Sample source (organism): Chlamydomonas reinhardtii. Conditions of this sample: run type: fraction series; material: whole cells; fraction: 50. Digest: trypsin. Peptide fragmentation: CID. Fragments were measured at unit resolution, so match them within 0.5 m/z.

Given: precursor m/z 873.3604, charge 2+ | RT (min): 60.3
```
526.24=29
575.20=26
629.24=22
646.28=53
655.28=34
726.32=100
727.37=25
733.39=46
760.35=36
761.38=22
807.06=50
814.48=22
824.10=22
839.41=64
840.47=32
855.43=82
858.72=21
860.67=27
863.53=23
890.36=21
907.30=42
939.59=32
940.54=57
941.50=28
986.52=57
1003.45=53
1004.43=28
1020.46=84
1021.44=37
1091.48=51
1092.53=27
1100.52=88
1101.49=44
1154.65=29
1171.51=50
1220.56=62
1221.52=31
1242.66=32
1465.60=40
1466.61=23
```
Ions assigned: {"526.24": "y4", "655.28": "y5", "726.32": "y6", "839.41": "y7", "986.52": "y8", "1100.52": "y9", "1171.51": "y10", "1242.66": "y11", "575.20": "b5", "646.28": "b6", "760.35": "b7", "907.30": "b8", "1020.46": "b9", "1091.48": "b10", "1220.56": "b11", "1465.60": "b13", "629.24": "b6-17", "890.36": "b8-17", "1003.45": "b9-17", "727.37": "y6 M+1", "761.38": "b7 M+1", "840.47": "y7 M+1", "1004.43": "b9-17 M+1", "1021.44": "b9 M+1", "1092.53": "b10 M+1", "1101.49": "y9 M+1", "1221.52": "b11 M+1", "1466.61": "b13 M+1"}
Possible peptides:
* NEEMAANFLAENMFD (0.99)
Modifications: none; Chemical formula: C74H108N18O27S2; Calculated monoisotopic mass: 1744.7073 Da; Precursor error: -0.6 ppm; Explained intensity: 73%; Bond coverage: 9 of 14; Protein match: Ubiquitin receptor RAD23 (CHLRE_08g366400v5, A0A2K3DGX6); Organism: Chlamydomonas reinhardtii; Residues the ladder does not order: N1-M4, N12-M13, F14-D15